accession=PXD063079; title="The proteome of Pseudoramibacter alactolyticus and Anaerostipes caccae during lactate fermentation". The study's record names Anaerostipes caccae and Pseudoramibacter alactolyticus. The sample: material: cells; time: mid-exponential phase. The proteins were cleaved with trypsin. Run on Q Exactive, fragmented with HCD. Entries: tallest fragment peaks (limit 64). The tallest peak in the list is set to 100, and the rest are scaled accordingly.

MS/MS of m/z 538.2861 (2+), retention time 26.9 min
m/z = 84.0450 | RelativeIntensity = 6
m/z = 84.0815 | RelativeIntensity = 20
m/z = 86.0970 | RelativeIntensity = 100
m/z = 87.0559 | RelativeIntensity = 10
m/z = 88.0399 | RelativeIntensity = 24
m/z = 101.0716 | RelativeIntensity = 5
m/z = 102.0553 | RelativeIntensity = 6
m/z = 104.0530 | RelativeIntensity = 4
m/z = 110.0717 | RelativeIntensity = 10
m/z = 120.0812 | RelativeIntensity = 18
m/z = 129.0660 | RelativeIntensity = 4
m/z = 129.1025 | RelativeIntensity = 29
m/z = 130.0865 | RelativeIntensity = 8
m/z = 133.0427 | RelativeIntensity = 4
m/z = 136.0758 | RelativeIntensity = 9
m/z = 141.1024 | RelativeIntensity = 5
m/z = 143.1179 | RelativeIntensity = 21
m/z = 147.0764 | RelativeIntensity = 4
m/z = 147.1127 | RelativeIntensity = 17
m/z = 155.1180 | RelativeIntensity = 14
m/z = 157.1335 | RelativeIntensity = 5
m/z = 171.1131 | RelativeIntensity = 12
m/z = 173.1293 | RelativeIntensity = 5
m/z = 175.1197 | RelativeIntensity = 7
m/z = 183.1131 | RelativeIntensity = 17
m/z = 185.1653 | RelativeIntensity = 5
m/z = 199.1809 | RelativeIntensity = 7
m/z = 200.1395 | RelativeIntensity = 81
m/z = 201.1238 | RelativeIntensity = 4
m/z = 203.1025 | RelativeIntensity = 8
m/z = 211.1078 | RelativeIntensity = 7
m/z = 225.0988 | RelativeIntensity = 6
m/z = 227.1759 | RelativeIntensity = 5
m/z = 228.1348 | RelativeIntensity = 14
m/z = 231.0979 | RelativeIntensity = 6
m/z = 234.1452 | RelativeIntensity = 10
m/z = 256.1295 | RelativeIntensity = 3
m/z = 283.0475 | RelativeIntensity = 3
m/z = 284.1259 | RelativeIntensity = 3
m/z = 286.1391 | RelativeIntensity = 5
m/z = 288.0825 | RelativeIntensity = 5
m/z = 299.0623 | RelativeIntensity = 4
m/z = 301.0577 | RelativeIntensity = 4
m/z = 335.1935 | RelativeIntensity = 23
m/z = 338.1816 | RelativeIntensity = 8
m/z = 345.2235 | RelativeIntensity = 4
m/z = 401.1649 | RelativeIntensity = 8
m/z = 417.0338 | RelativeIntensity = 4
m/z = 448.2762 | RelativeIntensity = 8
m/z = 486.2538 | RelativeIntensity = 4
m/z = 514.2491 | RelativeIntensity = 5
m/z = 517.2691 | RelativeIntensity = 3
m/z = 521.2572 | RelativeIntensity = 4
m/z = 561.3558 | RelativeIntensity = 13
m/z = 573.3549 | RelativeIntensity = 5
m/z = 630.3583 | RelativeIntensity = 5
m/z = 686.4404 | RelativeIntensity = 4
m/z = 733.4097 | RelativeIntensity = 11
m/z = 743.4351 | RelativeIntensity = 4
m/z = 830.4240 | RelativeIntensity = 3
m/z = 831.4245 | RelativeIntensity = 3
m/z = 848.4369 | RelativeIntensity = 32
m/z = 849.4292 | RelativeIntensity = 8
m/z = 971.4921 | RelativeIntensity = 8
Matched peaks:
y1: 147.1127
y2: 234.1452
y3: 335.1935
y4: 448.2762
y5: 561.3558
y7: 733.4097
y8: 848.4369
b2: 228.1348
y1-H2O: 129.1025
y1-NH3: 130.0865
y8-H2O: 830.4240
b2-NH3: 211.1078
a1: 87.0559
a2: 200.1395
int(LL-CO): 199.1809
int(LL): 227.1759
int(LDG): 286.1391
int(DGD): 288.0825
int(LDGD): 401.1649
Imm-K-NH3: 84.0815
Imm-L/I: 86.0970
Imm-D: 88.0399
y8-H2O isotope: 831.4245
Shortlist:
  NLDGDLLTSK (prob. 99%)
Mods: none
Formula: C45H78N12O18
Error: +1.8 ppm
Matched intensity: 62%
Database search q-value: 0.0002
Protein: Xanthine phosphoribosyltransferase (xpt, B0MFA6)
Organism: Anaerostipes caccae
Neutral mass: 1074.558 Da
Stretches of unproven order: N1-L2, G4-D5